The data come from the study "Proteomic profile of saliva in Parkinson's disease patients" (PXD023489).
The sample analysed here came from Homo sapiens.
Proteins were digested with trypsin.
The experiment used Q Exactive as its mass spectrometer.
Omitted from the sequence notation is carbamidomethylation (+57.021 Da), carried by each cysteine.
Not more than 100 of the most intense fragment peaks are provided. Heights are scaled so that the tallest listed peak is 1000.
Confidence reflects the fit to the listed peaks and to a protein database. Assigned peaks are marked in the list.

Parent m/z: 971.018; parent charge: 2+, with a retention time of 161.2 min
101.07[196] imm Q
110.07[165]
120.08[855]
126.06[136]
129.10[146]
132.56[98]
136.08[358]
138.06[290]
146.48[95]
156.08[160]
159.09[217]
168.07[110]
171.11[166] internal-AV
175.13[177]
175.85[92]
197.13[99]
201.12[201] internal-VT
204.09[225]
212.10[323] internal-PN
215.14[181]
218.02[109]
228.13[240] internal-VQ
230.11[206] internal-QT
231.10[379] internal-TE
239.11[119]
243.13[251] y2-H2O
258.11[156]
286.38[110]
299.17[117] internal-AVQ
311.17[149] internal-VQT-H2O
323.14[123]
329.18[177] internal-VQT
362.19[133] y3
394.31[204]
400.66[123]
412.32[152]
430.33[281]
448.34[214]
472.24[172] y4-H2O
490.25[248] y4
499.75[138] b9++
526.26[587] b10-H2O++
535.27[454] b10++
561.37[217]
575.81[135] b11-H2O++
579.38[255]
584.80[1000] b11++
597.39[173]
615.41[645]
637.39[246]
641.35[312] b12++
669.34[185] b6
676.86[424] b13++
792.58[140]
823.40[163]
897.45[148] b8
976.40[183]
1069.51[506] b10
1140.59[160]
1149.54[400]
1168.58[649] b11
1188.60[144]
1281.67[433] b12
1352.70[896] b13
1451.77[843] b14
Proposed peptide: SVRPNDEVTAVLAVQTEL (99%)
Mods: none | Molecular formula: C83H141N23O30 | Bond coverage: 9 of 17 | Taxon: Homo sapiens | Measured neutral mass: 1940.021 Da | Termini: one end was not made by the enzyme